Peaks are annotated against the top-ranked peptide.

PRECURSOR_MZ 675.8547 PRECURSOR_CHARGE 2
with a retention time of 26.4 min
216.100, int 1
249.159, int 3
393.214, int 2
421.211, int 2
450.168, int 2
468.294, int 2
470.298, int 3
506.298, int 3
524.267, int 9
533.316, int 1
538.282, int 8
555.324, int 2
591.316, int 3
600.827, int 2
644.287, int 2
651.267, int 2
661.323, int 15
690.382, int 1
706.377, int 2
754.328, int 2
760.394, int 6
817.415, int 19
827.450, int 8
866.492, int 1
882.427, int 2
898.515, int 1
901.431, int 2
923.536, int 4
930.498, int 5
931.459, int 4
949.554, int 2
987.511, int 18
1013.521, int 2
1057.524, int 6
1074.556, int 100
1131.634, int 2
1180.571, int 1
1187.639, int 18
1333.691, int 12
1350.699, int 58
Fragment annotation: 524.267 -> y3 +WYR; 661.323 -> y4 +H; 760.394 -> y5 +V; 817.415 -> y6 +G; 930.498 -> y7 +L; 987.511 -> y8 +G; 1074.556 -> y9 +S; 1187.639 -> y10 +I; 421.211 -> b4; 591.316 -> b6 +LG; 690.382 -> b7 +V; 827.450 -> b8 +H; 1013.521 -> b9 +W; 1057.524 -> y9-NH3; 249.159 -> a2; 393.214 -> a4; 1350.699 -> precursor
Proposed peptide: YISGLGVHWYR
Certainty: 99%
Modified residues: none
Formula: C65H91N17O15
Theoretical neutral mass: 1349.6881 Da
Residues whose order the peaks leave open: Y10-R11

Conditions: The sample analysed here came from Phytophthora nicotianae. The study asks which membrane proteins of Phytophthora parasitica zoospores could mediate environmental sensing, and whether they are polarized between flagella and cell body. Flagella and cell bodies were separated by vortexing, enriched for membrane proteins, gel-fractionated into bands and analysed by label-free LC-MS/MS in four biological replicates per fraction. Sample conditions: material: zoospore flagella membrane fraction; time: zoospore stage; medium: V8 liquid medium, then 2% water agar for 7 days, zoospores released in water; extract: membrane-enriched (Mem-PER), SDS-PAGE gel band in-gel tryptic digest. Protein cleavage by trypsin. For these measurements the instrument was timsTOF Pro.